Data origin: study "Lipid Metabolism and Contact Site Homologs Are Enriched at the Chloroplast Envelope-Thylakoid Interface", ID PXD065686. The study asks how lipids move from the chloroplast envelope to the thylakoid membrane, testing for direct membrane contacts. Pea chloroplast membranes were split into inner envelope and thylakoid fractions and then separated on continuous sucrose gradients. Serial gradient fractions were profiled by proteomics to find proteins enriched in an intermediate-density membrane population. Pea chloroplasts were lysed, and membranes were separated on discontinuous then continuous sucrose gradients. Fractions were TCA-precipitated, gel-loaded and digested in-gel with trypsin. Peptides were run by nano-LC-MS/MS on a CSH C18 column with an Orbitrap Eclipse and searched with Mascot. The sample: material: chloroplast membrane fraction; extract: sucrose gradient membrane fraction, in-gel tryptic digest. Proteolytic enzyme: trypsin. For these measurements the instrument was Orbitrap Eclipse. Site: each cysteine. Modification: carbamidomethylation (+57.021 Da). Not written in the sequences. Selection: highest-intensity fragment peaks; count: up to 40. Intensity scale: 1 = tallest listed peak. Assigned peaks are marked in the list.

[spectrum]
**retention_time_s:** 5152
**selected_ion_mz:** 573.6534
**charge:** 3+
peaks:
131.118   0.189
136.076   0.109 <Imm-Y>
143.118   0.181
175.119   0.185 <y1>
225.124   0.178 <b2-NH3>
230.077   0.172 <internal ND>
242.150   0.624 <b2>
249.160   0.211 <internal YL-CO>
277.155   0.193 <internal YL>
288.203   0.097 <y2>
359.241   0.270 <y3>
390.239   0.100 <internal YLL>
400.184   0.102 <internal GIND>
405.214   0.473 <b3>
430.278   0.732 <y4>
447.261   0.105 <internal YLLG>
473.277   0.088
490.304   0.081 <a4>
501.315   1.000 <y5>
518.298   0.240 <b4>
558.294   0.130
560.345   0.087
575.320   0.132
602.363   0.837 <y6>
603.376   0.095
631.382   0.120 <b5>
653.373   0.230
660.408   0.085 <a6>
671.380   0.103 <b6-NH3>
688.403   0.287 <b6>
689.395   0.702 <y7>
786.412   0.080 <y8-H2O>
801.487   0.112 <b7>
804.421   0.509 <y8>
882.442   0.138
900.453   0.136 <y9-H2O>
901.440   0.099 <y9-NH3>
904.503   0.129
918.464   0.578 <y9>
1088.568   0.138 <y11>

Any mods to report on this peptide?
Nope.

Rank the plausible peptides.
LQYLLGINDSTAAALR (99%)

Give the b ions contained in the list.
b2, b3, b4, b5, b6 and b7.

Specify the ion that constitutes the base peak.
m/z 501.315 is due to y5, that is, the last 5 residues (AAALR), charge 1+.

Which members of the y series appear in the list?
y1, y2, y3, y4, y5, y6, y7, y8, y9 and y11.